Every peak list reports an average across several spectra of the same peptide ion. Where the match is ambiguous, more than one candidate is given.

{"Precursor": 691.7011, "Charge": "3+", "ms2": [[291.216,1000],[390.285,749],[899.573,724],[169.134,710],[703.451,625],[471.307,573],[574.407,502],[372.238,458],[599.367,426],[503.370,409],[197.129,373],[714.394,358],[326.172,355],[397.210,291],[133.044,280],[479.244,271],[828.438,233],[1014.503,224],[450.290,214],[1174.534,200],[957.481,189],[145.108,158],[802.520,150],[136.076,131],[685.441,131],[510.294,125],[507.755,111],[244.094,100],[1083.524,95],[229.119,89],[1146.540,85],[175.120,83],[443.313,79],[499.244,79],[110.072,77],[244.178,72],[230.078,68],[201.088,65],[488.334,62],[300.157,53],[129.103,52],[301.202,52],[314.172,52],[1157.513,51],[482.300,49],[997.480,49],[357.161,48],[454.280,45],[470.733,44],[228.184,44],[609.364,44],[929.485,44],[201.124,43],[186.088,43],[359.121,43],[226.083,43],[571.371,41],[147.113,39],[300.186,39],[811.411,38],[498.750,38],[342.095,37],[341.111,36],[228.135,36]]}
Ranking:
1. [+144.1021]-VQVQDNEGC[+57.0215]PVEALVK[+144.1021] (confidence 99%)
Formula: C83[13C]6H149N23[15N]2O29S
Monoisotopic mass: 2072.0816 Da
Share of listed intensity explained: 88%
Order not shown by the fragments: none
Peaks accounted for:
y_1	291.216
y_2	390.285
y_3	503.370
y_4	574.407
y_5	703.451
y_6	802.520
y_7	899.573
y_7++	450.290
b_1	244.178
b_2	372.238
b_3	471.307
b_4	599.367
b_5	714.394
b_6	828.438
b_7	957.481
b_8	1014.503
b_9	1174.534
y_5-H2O	685.441
b_3-NH3	454.280
b_6-NH3	811.411
b_8-NH3	997.480
b_9-NH3	1157.513
a_3	443.313
a_4	571.371
a_7	929.485
a_9	1146.540
internal PV-CO	169.134
internal PV	197.129
internal EA	201.088
internal VE-CO	201.124
internal QV	228.135
internal VE	229.119
internal DN	230.078
internal QD	244.094
internal VEA	300.157
internal EAL	314.172
internal PVE	326.172
internal DNE-H2O	341.111
internal C[+57.0215]PV	357.161
internal DNE	359.121
internal PVEA	397.210
internal PVEAL	510.294
internal PVEALV	609.364
immonium C(cam)	133.044
whole tag	145.108

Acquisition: In terms of species, the sample is from Plasmodium falciparum. Fragmented by HCD.